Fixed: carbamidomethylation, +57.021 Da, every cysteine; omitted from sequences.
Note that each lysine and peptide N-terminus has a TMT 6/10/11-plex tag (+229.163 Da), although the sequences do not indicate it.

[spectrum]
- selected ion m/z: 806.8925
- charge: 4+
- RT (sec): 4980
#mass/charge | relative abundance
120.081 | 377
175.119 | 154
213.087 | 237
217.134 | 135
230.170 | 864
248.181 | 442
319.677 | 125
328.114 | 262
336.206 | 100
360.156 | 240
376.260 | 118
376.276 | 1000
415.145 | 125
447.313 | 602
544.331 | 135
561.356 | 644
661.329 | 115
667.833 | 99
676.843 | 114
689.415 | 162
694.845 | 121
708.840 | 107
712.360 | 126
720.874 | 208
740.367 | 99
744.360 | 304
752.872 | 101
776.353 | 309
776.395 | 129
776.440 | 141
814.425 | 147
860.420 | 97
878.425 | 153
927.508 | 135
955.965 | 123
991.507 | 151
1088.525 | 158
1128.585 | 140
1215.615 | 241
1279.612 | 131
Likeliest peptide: M[Oxidation]GQAGSTISNSHAQPFDFPDDSQNAK (90%)
Modifications: oxidation on M1 | Elemental formula: C131[13C]8H212N36[15N]2O48S | Precursor mass error: +5.0 ppm | Species: Mus musculus | Observed mass: 3223.541 Da
Marked peaks: y1+ = 376.28, y2+ = 447.31, y3+ = 561.36, y4+ = 689.42, y5+ = 776.44, b7+ = 878.43, b8+ = 991.51, b11+ = 1279.61, b12++ = 708.84, b13++ = 744.36, y3-NH3+ = 544.33, b7-CH4SO+ = 814.43, b7-H2O+ = 860.42, b8-CH4SO+ = 927.51, b10-CH4SO+ = 1128.59, b11-CH4SO+ = 1215.62, PD internal = 213.09, PDD internal = 328.11, PFD internal = 360.16, PDDS internal = 415.15, Imm-F = 120.08, cleaved tag = 230.17

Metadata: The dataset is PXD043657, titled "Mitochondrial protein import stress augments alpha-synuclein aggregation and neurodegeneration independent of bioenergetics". This one is from Mus musculus. Sample conditions: material: spinal cord, Triton X-100 insoluble fraction; extract: 0.5% Triton X-100 insoluble fraction. Digestion of the proteins employed trypsin. Measured on Orbitrap Fusion Lumos.